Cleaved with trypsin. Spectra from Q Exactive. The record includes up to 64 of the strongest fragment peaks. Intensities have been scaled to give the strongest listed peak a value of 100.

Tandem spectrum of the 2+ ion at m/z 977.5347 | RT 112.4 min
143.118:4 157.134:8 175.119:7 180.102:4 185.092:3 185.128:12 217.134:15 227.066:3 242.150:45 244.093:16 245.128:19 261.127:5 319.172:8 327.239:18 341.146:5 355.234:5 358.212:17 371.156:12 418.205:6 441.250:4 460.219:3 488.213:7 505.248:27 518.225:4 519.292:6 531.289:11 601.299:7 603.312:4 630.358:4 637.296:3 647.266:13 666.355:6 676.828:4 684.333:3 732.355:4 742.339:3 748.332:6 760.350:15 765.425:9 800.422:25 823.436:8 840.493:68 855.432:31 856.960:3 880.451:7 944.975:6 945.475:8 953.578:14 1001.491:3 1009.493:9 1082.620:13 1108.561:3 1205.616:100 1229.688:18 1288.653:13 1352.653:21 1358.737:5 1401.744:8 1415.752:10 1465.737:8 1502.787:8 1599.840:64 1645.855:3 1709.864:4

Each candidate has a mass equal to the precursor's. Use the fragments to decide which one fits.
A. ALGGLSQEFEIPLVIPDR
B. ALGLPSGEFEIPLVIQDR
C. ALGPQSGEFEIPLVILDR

Chosen: B (ALGLPSGEFEIPLVIQDR). Matched b and y fragment ions: 4 for A, 18 for B and 4 for C.

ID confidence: 99%
Assigned peaks:
157.134	a2
175.119	y1
185.092	PS internal
185.128	b2
242.150	b3
244.093	QD internal
327.239	a4
355.234	b4
371.156	PSGE internal
418.205	y3
518.225	PSGEF internal
531.289	y4
630.358	y5
647.266	PSGEFE internal
800.422	y14++
840.493	y7
856.960	y15++
953.578	y8
1001.491	b10
1082.620	y9
1229.688	y10
1358.737	y11
1415.752	y12
1502.787	y13
1599.840	y14